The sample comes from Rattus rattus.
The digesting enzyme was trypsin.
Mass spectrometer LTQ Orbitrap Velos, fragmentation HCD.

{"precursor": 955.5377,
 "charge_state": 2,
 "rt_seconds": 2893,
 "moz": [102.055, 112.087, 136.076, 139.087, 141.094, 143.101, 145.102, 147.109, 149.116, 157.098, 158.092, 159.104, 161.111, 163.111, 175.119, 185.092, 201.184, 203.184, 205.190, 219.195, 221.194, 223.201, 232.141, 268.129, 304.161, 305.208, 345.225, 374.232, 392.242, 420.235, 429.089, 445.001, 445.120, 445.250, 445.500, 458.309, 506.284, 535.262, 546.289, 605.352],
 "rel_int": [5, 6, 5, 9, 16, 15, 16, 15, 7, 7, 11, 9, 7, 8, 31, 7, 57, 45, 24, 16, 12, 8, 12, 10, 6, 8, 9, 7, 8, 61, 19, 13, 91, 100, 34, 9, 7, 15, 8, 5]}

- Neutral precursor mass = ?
  It is 1909.061 Da, since (m/z − 1.00728) × 2 gives that value.

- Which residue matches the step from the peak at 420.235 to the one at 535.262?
  Subtraction gives 115.027, which matches the residue mass of aspartate (D) (115.027).

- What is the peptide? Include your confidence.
  [+304.2054]-N[+0.9840]DEELNK[+304.2054]LLGR (confidence 0.99)

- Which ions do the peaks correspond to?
  420.24  b1
175.12  y1
535.26  b2
232.14  y2
158.09  y1-17
458.31  y4
345.23  y3
392.24  a1
305.21  tag ion
112.09  imm R-17
102.06  imm E

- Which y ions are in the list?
  y1, y2, y3 and y4.

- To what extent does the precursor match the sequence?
  Error in ppm: -6.4 (calculated m/z 955.5438).

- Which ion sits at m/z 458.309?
  The annotation at m/z 458.309 is y4, which stands for the last 4 residues (LLGR), charge 1+.